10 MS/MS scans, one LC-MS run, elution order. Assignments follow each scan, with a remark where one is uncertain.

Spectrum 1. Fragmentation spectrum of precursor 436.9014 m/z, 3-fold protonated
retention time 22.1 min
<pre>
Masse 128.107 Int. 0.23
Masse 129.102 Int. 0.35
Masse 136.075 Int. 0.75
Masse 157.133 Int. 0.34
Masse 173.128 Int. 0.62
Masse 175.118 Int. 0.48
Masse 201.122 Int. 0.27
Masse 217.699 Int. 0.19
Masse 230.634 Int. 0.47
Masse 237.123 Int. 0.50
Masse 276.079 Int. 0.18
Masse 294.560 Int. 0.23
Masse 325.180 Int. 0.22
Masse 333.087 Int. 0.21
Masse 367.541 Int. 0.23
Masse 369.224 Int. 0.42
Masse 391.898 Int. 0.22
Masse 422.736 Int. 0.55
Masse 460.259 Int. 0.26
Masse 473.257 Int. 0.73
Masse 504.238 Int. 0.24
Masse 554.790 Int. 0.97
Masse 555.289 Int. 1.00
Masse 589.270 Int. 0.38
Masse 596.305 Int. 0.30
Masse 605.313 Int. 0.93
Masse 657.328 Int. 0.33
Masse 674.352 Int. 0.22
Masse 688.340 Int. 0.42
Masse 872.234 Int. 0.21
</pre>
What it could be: {"VTYTGIVDERR": "99%"}
Elemental formula: C56H93N17O19; Residues the ladder does not order: G5-I6, V7-D8, E9-R10
Identified fragments:
<pre>
Masse 128.107 Int. 0.23 <none>
Masse 129.102 Int. 0.35 <none>
Masse 136.075 Int. 0.75 <imm(Y)>
Masse 157.133 Int. 0.34 <none>
Masse 173.128 Int. 0.62 <a2>
Masse 175.118 Int. 0.48 <y1>
Masse 201.122 Int. 0.27 <b2>
Masse 217.699 Int. 0.19 <none>
Masse 230.634 Int. 0.47 <y3^2+>
Masse 237.123 Int. 0.50 <none>
Masse 276.079 Int. 0.18 <none>
Masse 294.560 Int. 0.23 <none>
Masse 325.180 Int. 0.22 <none>
Masse 333.087 Int. 0.21 <none>
Masse 367.541 Int. 0.23 <none>
Masse 369.224 Int. 0.42 <none>
Masse 391.898 Int. 0.22 <none>
Masse 422.736 Int. 0.55 <y7^2+>
Masse 460.259 Int. 0.26 <y3>
Masse 473.257 Int. 0.73 <y8^2+>
Masse 504.238 Int. 0.24 <b5-18>
Masse 554.790 Int. 0.97 <y9^2+>
Masse 555.289 Int. 1.00 <y9^2+ 13C>
Masse 589.270 Int. 0.38 <none>
Masse 596.305 Int. 0.30 <y10-18^2+>
Masse 605.313 Int. 0.93 <y10^2+>
Masse 657.328 Int. 0.33 <y5-17>
Masse 674.352 Int. 0.22 <y5>
Masse 688.340 Int. 0.42 <none>
Masse 872.234 Int. 0.21 <none>
</pre>

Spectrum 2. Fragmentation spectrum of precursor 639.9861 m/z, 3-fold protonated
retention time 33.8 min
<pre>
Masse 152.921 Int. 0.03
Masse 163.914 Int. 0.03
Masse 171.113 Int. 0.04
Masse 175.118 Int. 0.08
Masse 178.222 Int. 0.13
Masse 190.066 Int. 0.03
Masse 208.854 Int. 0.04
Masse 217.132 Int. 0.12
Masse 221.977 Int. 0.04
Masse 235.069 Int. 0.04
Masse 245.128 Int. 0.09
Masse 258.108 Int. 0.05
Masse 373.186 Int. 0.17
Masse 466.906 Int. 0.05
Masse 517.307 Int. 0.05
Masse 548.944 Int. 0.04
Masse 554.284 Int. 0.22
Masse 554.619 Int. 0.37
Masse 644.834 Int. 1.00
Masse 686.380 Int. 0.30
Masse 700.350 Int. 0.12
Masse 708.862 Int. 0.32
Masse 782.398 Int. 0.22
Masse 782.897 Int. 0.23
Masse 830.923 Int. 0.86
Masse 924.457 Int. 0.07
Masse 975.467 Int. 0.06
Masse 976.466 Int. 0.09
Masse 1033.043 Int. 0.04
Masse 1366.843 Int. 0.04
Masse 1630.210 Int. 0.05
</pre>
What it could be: {"AGEPFQPYARDPETLAR": "90%"}
Elemental formula: C85H128N24O27; Residues the ladder does not order: A1-E3, P7-D11, P12-A16
Identified fragments:
<pre>
Masse 152.921 Int. 0.03 <none>
Masse 163.914 Int. 0.03 <none>
Masse 171.113 Int. 0.04 <none>
Masse 175.118 Int. 0.08 <y1>
Masse 178.222 Int. 0.13 <none>
Masse 190.066 Int. 0.03 <none>
Masse 208.854 Int. 0.04 <none>
Masse 217.132 Int. 0.12 <int(PF-28)>
Masse 221.977 Int. 0.04 <none>
Masse 235.069 Int. 0.04 <none>
Masse 245.128 Int. 0.09 <int(PF)>
Masse 258.108 Int. 0.05 <b3>
Masse 373.186 Int. 0.17 <int(PFQ)>
Masse 466.906 Int. 0.05 <none>
Masse 517.307 Int. 0.05 <none>
Masse 548.944 Int. 0.04 <none>
Masse 554.284 Int. 0.22 <y14^3+>
Masse 554.619 Int. 0.37 <y14^3+ 13C>
Masse 644.834 Int. 1.00 <y11^2+>
Masse 686.380 Int. 0.30 <y6>
Masse 700.350 Int. 0.12 <y12-17^2+>
Masse 708.862 Int. 0.32 <y12^2+>
Masse 782.398 Int. 0.22 <y13^2+>
Masse 782.897 Int. 0.23 <y13^2+ 13C>
Masse 830.923 Int. 0.86 <y14^2+>
Masse 924.457 Int. 0.07 <none>
Masse 975.467 Int. 0.06 <none>
Masse 976.466 Int. 0.09 <none>
Masse 1033.043 Int. 0.04 <none>
Masse 1366.843 Int. 0.04 <none>
Masse 1630.210 Int. 0.05 <none>
</pre>

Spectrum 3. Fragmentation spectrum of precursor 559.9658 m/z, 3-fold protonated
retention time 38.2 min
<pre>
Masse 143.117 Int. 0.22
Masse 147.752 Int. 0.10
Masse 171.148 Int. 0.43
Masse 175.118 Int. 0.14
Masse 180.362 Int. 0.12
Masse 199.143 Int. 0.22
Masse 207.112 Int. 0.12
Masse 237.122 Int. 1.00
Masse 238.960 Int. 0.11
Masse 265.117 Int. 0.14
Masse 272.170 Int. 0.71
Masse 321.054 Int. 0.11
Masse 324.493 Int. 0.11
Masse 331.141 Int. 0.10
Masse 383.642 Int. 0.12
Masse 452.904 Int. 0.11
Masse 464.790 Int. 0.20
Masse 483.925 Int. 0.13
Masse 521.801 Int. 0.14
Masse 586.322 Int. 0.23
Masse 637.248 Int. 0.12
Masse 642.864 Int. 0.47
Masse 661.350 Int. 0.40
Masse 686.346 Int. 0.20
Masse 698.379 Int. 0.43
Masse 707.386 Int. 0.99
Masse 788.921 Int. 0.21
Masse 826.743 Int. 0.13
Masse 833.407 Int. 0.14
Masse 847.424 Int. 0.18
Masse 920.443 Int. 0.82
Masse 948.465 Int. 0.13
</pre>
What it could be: {"TYELEDVTIVPSRR": "90%"}
Elemental formula: C73H120N20O25; Residues the ladder does not order: D6-R13
Identified fragments:
<pre>
Masse 143.117 Int. 0.22 <none>
Masse 147.752 Int. 0.10 <none>
Masse 171.148 Int. 0.43 <none>
Masse 175.118 Int. 0.14 <y1>
Masse 180.362 Int. 0.12 <none>
Masse 199.143 Int. 0.22 <none>
Masse 207.112 Int. 0.12 <none>
Masse 237.122 Int. 1.00 <a2>
Masse 238.960 Int. 0.11 <none>
Masse 265.117 Int. 0.14 <b2>
Masse 272.170 Int. 0.71 <none>
Masse 321.054 Int. 0.11 <none>
Masse 324.493 Int. 0.11 <none>
Masse 331.141 Int. 0.10 <none>
Masse 383.642 Int. 0.12 <none>
Masse 452.904 Int. 0.11 <none>
Masse 464.790 Int. 0.20 <none>
Masse 483.925 Int. 0.13 <none>
Masse 521.801 Int. 0.14 <y9^2+>
Masse 586.322 Int. 0.23 <y10^2+>
Masse 637.248 Int. 0.12 <none>
Masse 642.864 Int. 0.47 <y11^2+>
Masse 661.350 Int. 0.40 <none>
Masse 686.346 Int. 0.20 <none>
Masse 698.379 Int. 0.43 <y12-18^2+>
Masse 707.386 Int. 0.99 <y12^2+>
Masse 788.921 Int. 0.21 <y13^2+>
Masse 826.743 Int. 0.13 <none>
Masse 833.407 Int. 0.14 <none>
Masse 847.424 Int. 0.18 <none>
Masse 920.443 Int. 0.82 <none>
Masse 948.465 Int. 0.13 <none>
</pre>

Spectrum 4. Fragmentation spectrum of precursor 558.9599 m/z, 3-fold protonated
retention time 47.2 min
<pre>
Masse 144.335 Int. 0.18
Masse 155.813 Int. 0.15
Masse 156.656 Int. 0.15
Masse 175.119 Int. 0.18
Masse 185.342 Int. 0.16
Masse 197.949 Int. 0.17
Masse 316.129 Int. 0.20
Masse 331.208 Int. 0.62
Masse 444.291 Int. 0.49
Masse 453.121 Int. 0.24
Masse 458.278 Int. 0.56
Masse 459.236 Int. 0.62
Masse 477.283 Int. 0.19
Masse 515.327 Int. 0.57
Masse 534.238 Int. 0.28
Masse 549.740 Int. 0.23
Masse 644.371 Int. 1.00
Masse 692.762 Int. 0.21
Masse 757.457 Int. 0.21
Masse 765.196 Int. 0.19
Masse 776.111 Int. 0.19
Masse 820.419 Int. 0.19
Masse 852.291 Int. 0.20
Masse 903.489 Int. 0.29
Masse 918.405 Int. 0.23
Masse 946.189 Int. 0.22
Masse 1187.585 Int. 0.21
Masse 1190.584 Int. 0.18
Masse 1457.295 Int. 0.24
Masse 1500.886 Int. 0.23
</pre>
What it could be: {"AASSLSGGADTLEALGVR": "90%"}
Elemental formula: C69H119N21O27; Residues the ladder does not order: A1-T11, G16-V17
Identified fragments:
<pre>
Masse 144.335 Int. 0.18 <none>
Masse 155.813 Int. 0.15 <none>
Masse 156.656 Int. 0.15 <none>
Masse 175.119 Int. 0.18 <y1>
Masse 185.342 Int. 0.16 <none>
Masse 197.949 Int. 0.17 <none>
Masse 316.129 Int. 0.20 <none>
Masse 331.208 Int. 0.62 <y3>
Masse 444.291 Int. 0.49 <y4>
Masse 453.121 Int. 0.24 <none>
Masse 458.278 Int. 0.56 <none>
Masse 459.236 Int. 0.62 <none>
Masse 477.283 Int. 0.19 <none>
Masse 515.327 Int. 0.57 <y5>
Masse 534.238 Int. 0.28 <none>
Masse 549.740 Int. 0.23 <none>
Masse 644.371 Int. 1.00 <y6>
Masse 692.762 Int. 0.21 <none>
Masse 757.457 Int. 0.21 <y7>
Masse 765.196 Int. 0.19 <none>
Masse 776.111 Int. 0.19 <none>
Masse 820.419 Int. 0.19 <none>
Masse 852.291 Int. 0.20 <none>
Masse 903.489 Int. 0.29 <none>
Masse 918.405 Int. 0.23 <b11>
Masse 946.189 Int. 0.22 <none>
Masse 1187.585 Int. 0.21 <none>
Masse 1190.584 Int. 0.18 <none>
Masse 1457.295 Int. 0.24 <none>
Masse 1500.886 Int. 0.23 <none>
</pre>

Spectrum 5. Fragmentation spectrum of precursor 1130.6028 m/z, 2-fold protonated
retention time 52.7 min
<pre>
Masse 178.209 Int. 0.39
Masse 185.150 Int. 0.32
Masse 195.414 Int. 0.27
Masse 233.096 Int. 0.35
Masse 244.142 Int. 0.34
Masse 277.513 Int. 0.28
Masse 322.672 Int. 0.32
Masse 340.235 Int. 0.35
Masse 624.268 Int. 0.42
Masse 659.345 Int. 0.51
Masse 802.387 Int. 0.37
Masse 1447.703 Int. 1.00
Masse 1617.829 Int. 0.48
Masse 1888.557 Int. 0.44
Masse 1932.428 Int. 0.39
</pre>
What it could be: {"KIAAGTTGLGEFVDQIEAGQVR": "60%", "none of these": "40%"}
Identified fragments:
<pre>
Masse 178.209 Int. 0.39 <none>
Masse 185.150 Int. 0.32 <none>
Masse 195.414 Int. 0.27 <none>
Masse 233.096 Int. 0.35 <none>
Masse 244.142 Int. 0.34 <none>
Masse 277.513 Int. 0.28 <none>
Masse 322.672 Int. 0.32 <none>
Masse 340.235 Int. 0.35 <none>
Masse 624.268 Int. 0.42 <none>
Masse 659.345 Int. 0.51 <y6>
Masse 802.387 Int. 0.37 <none>
Masse 1447.703 Int. 1.00 <y13>
Masse 1617.829 Int. 0.48 <y15>
Masse 1888.557 Int. 0.44 <none>
Masse 1932.428 Int. 0.39 <none>
</pre>

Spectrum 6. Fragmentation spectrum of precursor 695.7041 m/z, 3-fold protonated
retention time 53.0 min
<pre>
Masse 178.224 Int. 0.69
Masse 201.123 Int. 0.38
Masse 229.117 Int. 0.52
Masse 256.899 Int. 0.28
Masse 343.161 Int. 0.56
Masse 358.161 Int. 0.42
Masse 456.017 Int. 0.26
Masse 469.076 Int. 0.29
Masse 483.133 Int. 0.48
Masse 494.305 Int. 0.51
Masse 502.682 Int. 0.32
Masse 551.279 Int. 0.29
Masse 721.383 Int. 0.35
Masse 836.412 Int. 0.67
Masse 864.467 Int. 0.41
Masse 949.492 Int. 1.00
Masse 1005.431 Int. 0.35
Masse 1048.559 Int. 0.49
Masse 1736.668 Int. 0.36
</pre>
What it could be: {"DLEVAGLHLSVAGVDDPHLK": "60%", "none of these": "40%"}
Identified fragments:
<pre>
Masse 178.224 Int. 0.69 <none>
Masse 201.123 Int. 0.38 <a2>
Masse 229.117 Int. 0.52 <b2>
Masse 256.899 Int. 0.28 <none>
Masse 343.161 Int. 0.56 <none>
Masse 358.161 Int. 0.42 <b3>
Masse 456.017 Int. 0.26 <none>
Masse 469.076 Int. 0.29 <none>
Masse 483.133 Int. 0.48 <none>
Masse 494.305 Int. 0.51 <y4>
Masse 502.682 Int. 0.32 <none>
Masse 551.279 Int. 0.29 <none>
Masse 721.383 Int. 0.35 <none>
Masse 836.412 Int. 0.67 <none>
Masse 864.467 Int. 0.41 <y17^2+>
Masse 949.492 Int. 1.00 <none>
Masse 1005.431 Int. 0.35 <none>
Masse 1048.559 Int. 0.49 <none>
Masse 1736.668 Int. 0.36 <none>
</pre>
Probable second peptide in the scan: GVDAVIDAVGFEAK, charge 2, m/z 695.86; its peaks: b4 343.16, y5 551.28, y7 721.38, y8 836.41, y9 949.49

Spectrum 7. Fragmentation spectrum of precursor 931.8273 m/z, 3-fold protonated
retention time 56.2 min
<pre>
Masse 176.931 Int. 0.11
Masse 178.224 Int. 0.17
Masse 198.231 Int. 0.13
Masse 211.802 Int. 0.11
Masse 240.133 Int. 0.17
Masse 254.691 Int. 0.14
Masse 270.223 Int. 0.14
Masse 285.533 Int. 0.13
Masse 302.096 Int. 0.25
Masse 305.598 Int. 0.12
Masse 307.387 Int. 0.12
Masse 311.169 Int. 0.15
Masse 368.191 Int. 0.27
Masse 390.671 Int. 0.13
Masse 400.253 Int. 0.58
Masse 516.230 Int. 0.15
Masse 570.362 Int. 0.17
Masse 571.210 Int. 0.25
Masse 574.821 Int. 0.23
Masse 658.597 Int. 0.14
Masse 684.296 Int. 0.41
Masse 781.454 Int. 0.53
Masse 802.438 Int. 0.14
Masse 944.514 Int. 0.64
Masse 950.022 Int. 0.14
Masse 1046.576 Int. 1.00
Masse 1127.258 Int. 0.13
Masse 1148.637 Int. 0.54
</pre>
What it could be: {"DGEITWPPPPVQVSAAPAAQPAAAAPGVK": "60%", "none of these": "40%"}
Identified fragments:
<pre>
Masse 176.931 Int. 0.11 <none>
Masse 178.224 Int. 0.17 <none>
Masse 198.231 Int. 0.13 <none>
Masse 211.802 Int. 0.11 <none>
Masse 240.133 Int. 0.17 <int(AAP)>
Masse 254.691 Int. 0.14 <none>
Masse 270.223 Int. 0.14 <none>
Masse 285.533 Int. 0.13 <none>
Masse 302.096 Int. 0.25 <b3>
Masse 305.598 Int. 0.12 <none>
Masse 307.387 Int. 0.12 <none>
Masse 311.169 Int. 0.15 <int(AAPA)>
Masse 368.191 Int. 0.27 <int(PAAQ)>
Masse 390.671 Int. 0.13 <none>
Masse 400.253 Int. 0.58 <y4>
Masse 516.230 Int. 0.15 <b5>
Masse 570.362 Int. 0.17 <none>
Masse 571.210 Int. 0.25 <none>
Masse 574.821 Int. 0.23 <y13^2+>
Masse 658.597 Int. 0.14 <none>
Masse 684.296 Int. 0.41 <b6-18>
Masse 781.454 Int. 0.53 <y9>
Masse 802.438 Int. 0.14 <none>
Masse 944.514 Int. 0.64 <none>
Masse 950.022 Int. 0.14 <none>
Masse 1046.576 Int. 1.00 <y23^2+>
Masse 1127.258 Int. 0.13 <none>
Masse 1148.637 Int. 0.54 <y13>
</pre>

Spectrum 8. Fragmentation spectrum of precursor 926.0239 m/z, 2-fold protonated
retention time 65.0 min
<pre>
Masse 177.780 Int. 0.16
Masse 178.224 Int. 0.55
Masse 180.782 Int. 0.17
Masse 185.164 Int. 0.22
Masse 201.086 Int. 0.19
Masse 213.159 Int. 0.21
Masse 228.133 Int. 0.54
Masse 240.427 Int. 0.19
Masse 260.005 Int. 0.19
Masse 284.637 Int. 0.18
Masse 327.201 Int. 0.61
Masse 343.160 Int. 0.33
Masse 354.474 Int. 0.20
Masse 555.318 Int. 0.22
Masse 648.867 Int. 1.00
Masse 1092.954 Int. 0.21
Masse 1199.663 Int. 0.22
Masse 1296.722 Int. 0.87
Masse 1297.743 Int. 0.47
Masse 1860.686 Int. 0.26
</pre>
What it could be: {"VLNLDPPLGISGTLWQK": "90%"}
Elemental formula: C86H139N21O24; Residues the ladder does not order: V1-L2, L4-D5, P7-K17
Identified fragments:
<pre>
Masse 177.780 Int. 0.16 <none>
Masse 178.224 Int. 0.55 <none>
Masse 180.782 Int. 0.17 <none>
Masse 185.164 Int. 0.22 <a2>
Masse 201.086 Int. 0.19 <none>
Masse 213.159 Int. 0.21 <b2>
Masse 228.133 Int. 0.54 <int(LN)>
Masse 240.427 Int. 0.19 <none>
Masse 260.005 Int. 0.19 <none>
Masse 284.637 Int. 0.18 <none>
Masse 327.201 Int. 0.61 <b3>
Masse 343.160 Int. 0.33 <int(NLD)>
Masse 354.474 Int. 0.20 <none>
Masse 555.318 Int. 0.22 <none>
Masse 648.867 Int. 1.00 <y12^2+>
Masse 1092.954 Int. 0.21 <none>
Masse 1199.663 Int. 0.22 <y11>
Masse 1296.722 Int. 0.87 <y12>
Masse 1297.743 Int. 0.47 <none>
Masse 1860.686 Int. 0.26 <none>
</pre>

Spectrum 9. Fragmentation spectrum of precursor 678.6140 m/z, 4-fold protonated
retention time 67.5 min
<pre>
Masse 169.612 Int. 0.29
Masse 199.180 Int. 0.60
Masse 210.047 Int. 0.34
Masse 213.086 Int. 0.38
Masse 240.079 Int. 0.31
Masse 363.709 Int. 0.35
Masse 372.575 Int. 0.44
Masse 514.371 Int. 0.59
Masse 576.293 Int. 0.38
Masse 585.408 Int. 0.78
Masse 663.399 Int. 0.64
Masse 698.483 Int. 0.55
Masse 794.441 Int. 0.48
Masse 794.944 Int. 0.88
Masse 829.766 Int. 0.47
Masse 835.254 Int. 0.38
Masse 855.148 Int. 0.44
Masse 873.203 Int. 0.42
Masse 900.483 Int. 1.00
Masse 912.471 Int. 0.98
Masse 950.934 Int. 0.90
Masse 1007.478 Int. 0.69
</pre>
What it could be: {"LIDRVEADPDFDQRDDILALLLR": "90%"}
Elemental formula: C119H195N33O39; Residues the ladder does not order: L1-E6, A7-D8, P9-D10, F11-D12, Q13-D16, L20-R23
Identified fragments:
<pre>
Masse 169.612 Int. 0.29 <none>
Masse 199.180 Int. 0.60 <a2>
Masse 210.047 Int. 0.34 <none>
Masse 213.086 Int. 0.38 <int(DP)>
Masse 240.079 Int. 0.31 <none>
Masse 363.709 Int. 0.35 <b6^2+>
Masse 372.575 Int. 0.44 <none>
Masse 514.371 Int. 0.59 <y4>
Masse 576.293 Int. 0.38 <none>
Masse 585.408 Int. 0.78 <y5>
Masse 663.399 Int. 0.64 <y11^2+>
Masse 698.483 Int. 0.55 <y6>
Masse 794.441 Int. 0.48 <y13^2+>
Masse 794.944 Int. 0.88 <y13^2+ 13C>
Masse 829.766 Int. 0.47 <none>
Masse 835.254 Int. 0.38 <none>
Masse 855.148 Int. 0.44 <none>
Masse 873.203 Int. 0.42 <none>
Masse 900.483 Int. 1.00 <y15^2+>
Masse 912.471 Int. 0.98 <b8>
Masse 950.934 Int. 0.90 <b16^2+>
Masse 1007.478 Int. 0.69 <b17^2+>
</pre>

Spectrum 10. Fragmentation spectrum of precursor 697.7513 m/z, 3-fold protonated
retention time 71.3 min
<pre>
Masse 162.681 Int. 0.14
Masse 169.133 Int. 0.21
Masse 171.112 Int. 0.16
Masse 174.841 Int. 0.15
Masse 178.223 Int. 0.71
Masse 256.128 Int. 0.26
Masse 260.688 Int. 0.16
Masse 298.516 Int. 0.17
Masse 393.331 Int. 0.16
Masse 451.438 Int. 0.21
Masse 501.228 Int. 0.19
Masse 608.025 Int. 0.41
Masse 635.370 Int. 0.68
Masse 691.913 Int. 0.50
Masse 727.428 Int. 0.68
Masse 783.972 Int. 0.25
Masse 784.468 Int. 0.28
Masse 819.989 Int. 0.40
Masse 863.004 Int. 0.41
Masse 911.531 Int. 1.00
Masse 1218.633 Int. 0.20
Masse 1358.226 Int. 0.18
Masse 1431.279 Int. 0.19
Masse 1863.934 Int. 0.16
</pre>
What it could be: {"IGVPSALALGALGGALAAVASRR": "90%"}
Elemental formula: C92H163N29O26; Residues the ladder does not order: I1-G2, S5-A6, G10-R23
Identified fragments:
<pre>
Masse 162.681 Int. 0.14 <none>
Masse 169.133 Int. 0.21 <none>
Masse 171.112 Int. 0.16 <b2>
Masse 174.841 Int. 0.15 <none>
Masse 178.223 Int. 0.71 <none>
Masse 256.128 Int. 0.26 <int(PSA)>
Masse 260.688 Int. 0.16 <none>
Masse 298.516 Int. 0.17 <none>
Masse 393.331 Int. 0.16 <none>
Masse 451.438 Int. 0.21 <none>
Masse 501.228 Int. 0.19 <none>
Masse 608.025 Int. 0.41 <y20^3+>
Masse 635.370 Int. 0.68 <y14^2+>
Masse 691.913 Int. 0.50 <y15^2+>
Masse 727.428 Int. 0.68 <y16^2+>
Masse 783.972 Int. 0.25 <y17^2+>
Masse 784.468 Int. 0.28 <y17^2+ 13C>
Masse 819.989 Int. 0.40 <none>
Masse 863.004 Int. 0.41 <y19^2+>
Masse 911.531 Int. 1.00 <y20^2+>
Masse 1218.633 Int. 0.20 <none>
Masse 1358.226 Int. 0.18 <none>
Masse 1431.279 Int. 0.19 <none>
Masse 1863.934 Int. 0.16 <none>
</pre>

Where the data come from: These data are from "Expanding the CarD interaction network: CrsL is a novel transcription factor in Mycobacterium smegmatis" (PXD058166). The material is from Mycolicibacterium smegmatis. Sample details: material: cells; genotype: wild type (untagged); time: stationary phase (24 h); medium: Middlebrook 7H9 with 0.2% glycerol and 0.05% Tween 80; extract: anti-FLAG immunoprecipitation eluate. Digestion was done with trypsin. The fragmentation method was HCD, and the measurements were made on Orbitrap Fusion Lumos.